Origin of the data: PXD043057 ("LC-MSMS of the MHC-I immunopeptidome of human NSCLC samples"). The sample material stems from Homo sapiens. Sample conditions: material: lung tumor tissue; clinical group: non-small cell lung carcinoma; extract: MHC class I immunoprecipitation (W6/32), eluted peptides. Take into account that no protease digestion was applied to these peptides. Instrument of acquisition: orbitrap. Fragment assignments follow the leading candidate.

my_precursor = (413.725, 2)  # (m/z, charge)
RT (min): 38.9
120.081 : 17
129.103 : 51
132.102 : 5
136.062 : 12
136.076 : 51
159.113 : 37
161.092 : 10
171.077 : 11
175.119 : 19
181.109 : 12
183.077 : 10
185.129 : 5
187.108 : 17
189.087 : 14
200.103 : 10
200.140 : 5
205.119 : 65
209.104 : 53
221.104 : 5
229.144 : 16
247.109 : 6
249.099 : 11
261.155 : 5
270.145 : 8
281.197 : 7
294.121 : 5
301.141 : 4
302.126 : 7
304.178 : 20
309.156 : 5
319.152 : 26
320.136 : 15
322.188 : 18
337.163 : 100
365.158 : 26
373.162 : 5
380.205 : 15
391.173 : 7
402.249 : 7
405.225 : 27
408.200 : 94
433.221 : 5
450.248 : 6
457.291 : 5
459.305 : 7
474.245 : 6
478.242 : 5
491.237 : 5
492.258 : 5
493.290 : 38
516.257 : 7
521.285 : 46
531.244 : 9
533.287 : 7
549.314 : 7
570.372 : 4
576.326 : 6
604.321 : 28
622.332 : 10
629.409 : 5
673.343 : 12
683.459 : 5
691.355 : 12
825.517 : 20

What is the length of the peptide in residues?
8 residues long.

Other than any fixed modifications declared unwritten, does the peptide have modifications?
Negative.

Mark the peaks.
b2-NH3: 183.077
y2-H2O: 187.108
b2: 200.103
y2: 205.119
b3-H2O: 319.152
b3-NH3: 320.136
int(HAL): 322.188
b3: 337.163
a4: 380.205
b4-NH3: 391.173
b4: 408.200
int(QHAL): 450.248
a5: 493.290
b5: 521.285
b6-H2O: 604.321
b6: 622.332
b7-H2O: 691.355

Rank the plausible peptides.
{"AQHALTSV": "confident, 99%"}

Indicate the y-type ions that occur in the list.
y2.

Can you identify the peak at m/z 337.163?
m/z 337.163 = b3; the first 3 residues (AQH), charge 1+.

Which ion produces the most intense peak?
m/z 337.163 represents b3, namely the first 3 residues (AQH), charge 1+.